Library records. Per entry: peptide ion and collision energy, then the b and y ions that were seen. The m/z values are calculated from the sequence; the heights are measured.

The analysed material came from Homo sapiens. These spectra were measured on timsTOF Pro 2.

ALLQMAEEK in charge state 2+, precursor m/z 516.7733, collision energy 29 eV
276.155 (0.27) = y2+
426.271 (0.48) = b4+
476.235 (0.07) = y4+
557.312 (0.42) = b5+
607.276 (0.95) = y5+
628.349 (0.14) = b6+
735.334 (1.00) = y6+
848.418 (0.88) = y7+
961.502 (0.53) = y8+

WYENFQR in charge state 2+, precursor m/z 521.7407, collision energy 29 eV
303.178 (0.12) = y2+
350.150 (0.12) = b2+
450.246 (0.13) = y3+
479.193 (0.14) = b3+
564.289 (0.35) = y4+
593.235 (0.04) = b4+
693.331 (0.90) = y5+
740.304 (0.05) = b5+
856.395 (1.00) = y6+

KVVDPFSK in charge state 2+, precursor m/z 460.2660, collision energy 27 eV
234.145 (0.31) = y2+
327.239 (0.22) = b3+
381.213 (0.11) = y3+
442.266 (0.32) = b4+
478.266 (1.00) = y4+
593.293 (0.50) = y5+
686.387 (0.36) = b6+
692.361 (0.74) = y6+
773.419 (0.18) = b7+
791.430 (0.69) = y7+

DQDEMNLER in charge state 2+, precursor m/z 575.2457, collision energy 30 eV
244.093 (0.17) = b2+
304.162 (0.14) = y2+
359.120 (0.15) = b3+
417.246 (0.12) = y3+
488.162 (0.07) = b4+
531.289 (0.19) = y4+
619.203 (0.04) = b5+
662.329 (0.66) = y5+
733.246 (0.03) = b6+
791.372 (0.20) = y6+
846.330 (0.10) = b7+
906.399 (1.00) = y7+
975.372 (0.06) = b8+
1034.457 (0.03) = y8+

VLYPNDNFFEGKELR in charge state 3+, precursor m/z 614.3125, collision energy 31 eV
213.160 (0.06) = b2+
288.203 (0.03) = y2+
376.223 (0.02) = b3+
417.246 (0.07) = y3+
545.341 (0.05) = y4+
570.296 (0.04) = y9++
602.362 (0.01) = y5+
627.809 (0.03) = y10++
684.831 (0.18) = y11++
731.405 (0.04) = y6+
733.357 (1.00) = y12++
814.889 (0.58) = y13++
816.389 (0.05) = b7+
833.909 (0.05) = b14++
871.431 (0.02) = y14++
878.473 (0.12) = y7+
963.457 (0.05) = b8+
1025.542 (0.03) = y8+
1139.584 (0.04) = y9+
1239.568 (0.04) = b10+
1254.611 (0.04) = y10+
1368.654 (0.04) = y11+

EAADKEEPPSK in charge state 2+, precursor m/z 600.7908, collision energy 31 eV
428.250 (0.54) = y4+
557.293 (0.83) = y5+
644.289 (1.00) = b6+
686.336 (0.88) = y6+
773.331 (0.74) = b7+
814.430 (0.14) = y7+
1000.495 (0.32) = y9+

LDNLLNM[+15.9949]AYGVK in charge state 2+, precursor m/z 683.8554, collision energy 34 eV
303.203 (0.08) = y3+
343.161 (0.41) = b3+
456.245 (0.21) = b4+
466.266 (0.13) = y4+
537.303 (0.14) = y5+
569.329 (0.31) = b5+
683.372 (0.07) = b6+
684.339 (0.39) = y6+
798.381 (1.00) = y7+
830.408 (0.06) = b7+
901.445 (0.09) = b8+
911.466 (0.60) = y8+
1024.550 (0.17) = y9+
1064.508 (0.08) = b9+
1138.593 (0.18) = y10+
1220.598 (0.06) = b11+
1253.620 (0.13) = y11+

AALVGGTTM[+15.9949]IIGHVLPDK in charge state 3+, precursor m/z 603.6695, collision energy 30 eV
256.166 (0.60) = b3+
359.193 (0.33) = y3+
472.277 (0.28) = y4+
570.325 (0.27) = b7+
571.345 (0.07) = y5+
670.866 (0.27) = y12++
671.372 (0.48) = b8+
699.377 (0.28) = y13++
708.404 (0.35) = y6+
727.887 (1.00) = y14++
765.425 (0.32) = y7+
774.434 (0.38) = b16++
777.421 (0.46) = y15++
818.408 (0.27) = b9+
833.963 (0.24) = y16++
878.509 (0.30) = y8+
991.594 (0.28) = y9+

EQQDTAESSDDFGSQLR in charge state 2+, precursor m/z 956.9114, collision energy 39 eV
258.108 (0.69) = b2+
501.194 (0.62) = b4+
560.315 (0.17) = y5+
673.279 (0.97) = b6+
802.321 (0.16) = b7+
822.410 (1.00) = y7+
889.353 (0.78) = b8+
937.437 (0.62) = y8+
1024.469 (0.83) = y9+
1111.501 (0.86) = y10+
1240.544 (0.17) = y11+
1311.581 (0.70) = y12+

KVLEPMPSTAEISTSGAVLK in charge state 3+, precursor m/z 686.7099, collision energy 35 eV
359.265 (0.35) = y3+
430.302 (0.35) = y4+
470.297 (0.34) = b4+
538.303 (0.41) = y11++
567.350 (0.14) = b5+
574.356 (0.45) = y6+
592.305 (0.36) = b11++
675.404 (0.25) = y7+
680.870 (0.17) = y14++
698.391 (0.31) = b6+
762.436 (1.00) = y8+
795.443 (0.11) = b7+
875.520 (0.39) = y9+
882.475 (0.30) = b8+
965.514 (0.36) = y19++
983.523 (0.21) = b9+
1004.562 (0.29) = y10+
1054.560 (0.24) = b10+
1075.599 (0.18) = y11+
1183.603 (0.29) = b11+

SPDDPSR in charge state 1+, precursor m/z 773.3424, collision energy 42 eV
300.119 (0.42) = b3+
359.204 (0.84) = y3+
474.231 (1.00) = y4+
512.199 (0.37) = b5+
589.258 (0.71) = y5+

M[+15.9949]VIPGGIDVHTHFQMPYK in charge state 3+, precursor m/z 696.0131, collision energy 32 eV
247.111 (0.12) = b2+
360.195 (0.59) = b3+
407.229 (0.20) = y3+
526.255 (0.08) = y8++
538.269 (0.14) = y4+
568.792 (0.12) = b11++
644.319 (0.10) = y10++
666.328 (0.06) = y5+
684.375 (0.04) = b7+
710.856 (0.11) = b13++
758.374 (0.10) = y12++
786.885 (0.07) = y13++
813.396 (0.05) = y6+
815.396 (0.17) = y14++
840.405 (0.07) = b15++
863.922 (1.00) = y15++
920.464 (0.47) = y16++
950.455 (0.11) = y7+
1051.503 (0.04) = y8+
1188.562 (0.10) = y9+
1287.630 (0.09) = y10+
1629.784 (0.04) = y14+

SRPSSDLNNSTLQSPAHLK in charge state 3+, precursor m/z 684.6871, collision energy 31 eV
315.646 (0.85) = b6++
397.256 (0.47) = y3+
486.231 (0.79) = b9++
497.788 (1.00) = y9++
515.257 (0.68) = b5+
529.747 (0.65) = b10++
565.346 (0.11) = y5+
580.271 (0.64) = b11++
630.284 (0.50) = b6+
652.378 (0.61) = y6+
743.368 (0.92) = b7+
780.436 (0.33) = y7+
857.411 (0.15) = b8+
893.520 (0.78) = y8+
994.568 (0.22) = y9+
1081.600 (0.51) = y10+
1159.534 (0.25) = b11+
1400.676 (0.11) = b13+